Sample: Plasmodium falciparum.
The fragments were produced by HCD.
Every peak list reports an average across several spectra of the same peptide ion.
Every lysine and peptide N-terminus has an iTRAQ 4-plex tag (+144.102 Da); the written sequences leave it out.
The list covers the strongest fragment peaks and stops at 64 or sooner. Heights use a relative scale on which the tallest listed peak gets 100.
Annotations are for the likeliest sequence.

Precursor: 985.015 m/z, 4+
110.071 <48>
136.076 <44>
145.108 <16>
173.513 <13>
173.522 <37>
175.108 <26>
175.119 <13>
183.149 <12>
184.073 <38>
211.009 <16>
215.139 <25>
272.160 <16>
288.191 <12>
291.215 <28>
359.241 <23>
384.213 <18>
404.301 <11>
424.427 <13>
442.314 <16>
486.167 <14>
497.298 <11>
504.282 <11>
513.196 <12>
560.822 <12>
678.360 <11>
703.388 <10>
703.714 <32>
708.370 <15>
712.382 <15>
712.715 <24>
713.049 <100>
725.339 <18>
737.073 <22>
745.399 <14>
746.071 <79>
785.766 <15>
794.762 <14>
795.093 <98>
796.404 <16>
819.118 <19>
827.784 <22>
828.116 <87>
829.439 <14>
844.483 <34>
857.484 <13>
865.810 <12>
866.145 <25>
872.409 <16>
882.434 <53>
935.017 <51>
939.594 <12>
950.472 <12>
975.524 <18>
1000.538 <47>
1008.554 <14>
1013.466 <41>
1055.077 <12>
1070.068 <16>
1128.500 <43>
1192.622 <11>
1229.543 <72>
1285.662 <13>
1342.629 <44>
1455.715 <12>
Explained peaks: 175.12 (y_1) | 359.24 (y_3) | 708.37 (y_6) | 882.43 (y_8) | 1013.47 (y_9) | 1128.50 (y_10) | 1229.54 (y_11) | 1342.63 (y_12) | 1455.72 (y_13) | 442.31 (b_3) | 844.48 (b_7) | 935.02 (b_14++) | 1000.54 (b_15++) | 713.05 (b_16+++) | 746.07 (b_17+++) | 795.09 (b_18+++) | 828.12 (b_19+++) | 865.81 (b_20+++) | 975.52 (b_23+++) | 215.14 (LT internal) | 678.36 (FEKE internal) | 110.07 (imm H) | 136.08 (imm Y) | 145.11 (tag ion) | 866.15 (b_20+++ M+1)
Interpretation: IALTTAEYLAFEKEMHVFVILTDMSSYADALR
Certainty: 0.99
Monoisotopic mass: 3936.0297 Da
Share of listed intensity explained: 61%
Order not shown by the fragments: I1-L3, T4-E7, Y8-E14, Y27-D29, A30-L31